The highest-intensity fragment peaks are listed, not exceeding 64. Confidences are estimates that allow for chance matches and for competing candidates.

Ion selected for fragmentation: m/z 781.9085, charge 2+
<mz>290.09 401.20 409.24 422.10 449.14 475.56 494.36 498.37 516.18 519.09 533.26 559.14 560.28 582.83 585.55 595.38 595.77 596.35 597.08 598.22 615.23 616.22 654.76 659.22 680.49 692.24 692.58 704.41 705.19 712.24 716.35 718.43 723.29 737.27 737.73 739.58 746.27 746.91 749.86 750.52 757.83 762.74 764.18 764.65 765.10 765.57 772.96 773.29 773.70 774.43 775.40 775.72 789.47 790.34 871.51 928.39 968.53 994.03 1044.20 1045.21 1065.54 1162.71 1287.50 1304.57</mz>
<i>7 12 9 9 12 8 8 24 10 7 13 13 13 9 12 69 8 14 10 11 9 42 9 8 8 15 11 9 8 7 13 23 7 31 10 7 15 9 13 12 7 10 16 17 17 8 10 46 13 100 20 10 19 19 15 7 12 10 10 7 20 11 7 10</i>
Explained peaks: 401.20 -> y4, 498.37 -> y5, 595.38 -> y6, 692.24 -> y7, 789.47 -> y8, 774.43 -> b7, 871.51 -> b8, 968.53 -> b9, 1065.54 -> b10, 1162.71 -> b11, 737.27 -> b14++, 773.29 -> parent-H2O++, 775.40 -> b7 M+1
Rank 1: RVSSESKPPPPPVDA
Probability correct: 99%
Chemical formula: C68H111N19O23; Monoisotopic mass: 1561.8100 Da; Precursor error: -4.8 ppm; Intensity explained: 41%; Cleavages seen: 6 of 14; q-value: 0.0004; From protein: RRM domain-containing protein (AB1Y20_017957, A0AB34JN50); Protein positions: 376-390; Measured neutral mass: 1561.802 Da; Residues the ladder does not order: R1-K7, P12-D14

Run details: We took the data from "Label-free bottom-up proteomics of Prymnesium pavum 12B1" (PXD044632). The sample comes from Prymnesium parvum. Experimental condition: strain: 12B1; material: lyophilized cell pellet; extract: tryptic peptides (urea/SDS lysate). Protease used: trypsin. The instrument was Orbitrap Fusion, and the fragmentation method was CID. Fragment masses are of low resolution, good to about 0.5 m/z.